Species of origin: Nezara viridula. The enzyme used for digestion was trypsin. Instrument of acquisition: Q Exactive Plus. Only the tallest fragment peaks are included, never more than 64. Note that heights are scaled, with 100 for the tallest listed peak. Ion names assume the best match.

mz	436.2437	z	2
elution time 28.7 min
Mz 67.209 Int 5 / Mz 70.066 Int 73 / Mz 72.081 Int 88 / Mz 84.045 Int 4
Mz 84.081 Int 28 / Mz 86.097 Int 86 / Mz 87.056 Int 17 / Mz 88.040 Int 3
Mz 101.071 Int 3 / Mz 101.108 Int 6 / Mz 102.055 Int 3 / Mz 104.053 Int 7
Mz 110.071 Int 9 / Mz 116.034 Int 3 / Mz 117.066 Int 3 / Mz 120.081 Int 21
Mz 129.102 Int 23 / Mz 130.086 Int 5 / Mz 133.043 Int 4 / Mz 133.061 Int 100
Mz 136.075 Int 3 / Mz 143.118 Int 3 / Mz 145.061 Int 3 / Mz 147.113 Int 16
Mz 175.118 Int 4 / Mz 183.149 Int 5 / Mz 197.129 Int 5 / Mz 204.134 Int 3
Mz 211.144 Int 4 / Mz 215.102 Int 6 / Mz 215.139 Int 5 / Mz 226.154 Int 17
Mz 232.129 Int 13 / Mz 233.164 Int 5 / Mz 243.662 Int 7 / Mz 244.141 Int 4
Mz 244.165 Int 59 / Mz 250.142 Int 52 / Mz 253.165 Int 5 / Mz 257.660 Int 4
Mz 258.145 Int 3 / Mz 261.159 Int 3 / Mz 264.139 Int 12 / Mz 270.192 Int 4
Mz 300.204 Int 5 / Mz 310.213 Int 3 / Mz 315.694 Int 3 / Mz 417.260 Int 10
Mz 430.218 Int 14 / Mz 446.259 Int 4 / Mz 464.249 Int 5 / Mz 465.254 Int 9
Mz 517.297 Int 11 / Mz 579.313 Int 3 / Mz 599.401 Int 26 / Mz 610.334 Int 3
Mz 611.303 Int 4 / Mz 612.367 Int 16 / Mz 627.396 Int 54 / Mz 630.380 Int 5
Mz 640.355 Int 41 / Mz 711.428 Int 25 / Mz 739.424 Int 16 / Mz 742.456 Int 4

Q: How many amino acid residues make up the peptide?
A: Residue count: 7.

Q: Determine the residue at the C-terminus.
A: It is asparagine (N).

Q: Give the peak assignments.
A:
133.061 y1
232.129 y2
244.141 b2
430.218 b3
264.139 b4++
640.355 b5
739.424 b6
116.034 y1-NH3
215.102 y2-NH3
711.428 a6
183.149 int PL-CO
211.144 int PL
310.213 int PLV
70.066 immonium P
72.081 immonium V
86.097 immonium L/I
87.056 immonium N

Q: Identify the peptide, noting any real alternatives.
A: RSWPLVN
Match confidence: probable

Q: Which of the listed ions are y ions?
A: y1 and y2.